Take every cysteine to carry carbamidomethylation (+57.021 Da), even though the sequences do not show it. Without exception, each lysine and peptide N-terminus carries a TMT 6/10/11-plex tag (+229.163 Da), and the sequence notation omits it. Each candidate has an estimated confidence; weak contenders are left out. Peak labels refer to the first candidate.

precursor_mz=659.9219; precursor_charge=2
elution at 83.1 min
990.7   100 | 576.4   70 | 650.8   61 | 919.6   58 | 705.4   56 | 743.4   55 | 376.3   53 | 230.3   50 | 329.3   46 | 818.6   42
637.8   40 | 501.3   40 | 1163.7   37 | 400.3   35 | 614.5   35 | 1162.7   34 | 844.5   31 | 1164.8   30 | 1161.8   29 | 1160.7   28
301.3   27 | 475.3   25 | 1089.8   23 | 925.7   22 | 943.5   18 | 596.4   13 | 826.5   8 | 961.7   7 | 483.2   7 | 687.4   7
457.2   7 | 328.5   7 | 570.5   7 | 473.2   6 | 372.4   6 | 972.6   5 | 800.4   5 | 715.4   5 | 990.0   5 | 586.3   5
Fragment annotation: y1 +K at 376.3 | y2 +V at 475.3 | y3 +T at 576.4 | y4 +E at 705.4 | y5 +L at 818.6 | y6 +T at 919.6 | y7 +A at 990.7 | b1 +V at 329.3 | b2 +A at 400.3 | b3 +T at 501.3 | b4 +L at 614.5 | b5 +E at 743.4 | b6 +T at 844.5 | b7 +V at 943.5 | y2-18 at 457.2 | y4-18 at 687.4 | y5-18 at 800.4 | y7-18 at 972.6 | b3-18 at 483.2 | b4-18 at 596.4 | b6-18 at 826.5 | b7-18 at 925.7 | a1 at 301.3 | a2 at 372.4 | a3 at 473.2 | a4 at 586.3 | a5 at 715.4 | precursor-18^2+ at 650.8
Top candidate: VATLETVK
Estimated probability: 99%
Alternatives: n/a
Elemental formula: C54[13C]8H109N11[15N]2O17 | Calculated monoisotopic mass: 1317.8273 Da | Precursor error: +1.4 ppm | Bond coverage: 7 of 7 | Source protein: Sulfurtransferase (PAPYR_10709, A0ABQ8U5C7) | Protein positions: 301-308

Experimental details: Sample organism: Paratrimastix pyriformis. Conditions of this sample: material: cells; tmt channels: differential centrifugation subcellular fractions (LOPIT). The sample was digested using trypsin. MS2 spectra: CID, acquired on Orbitrap Fusion. The fragment scans are low resolution (about ±0.5 m/z).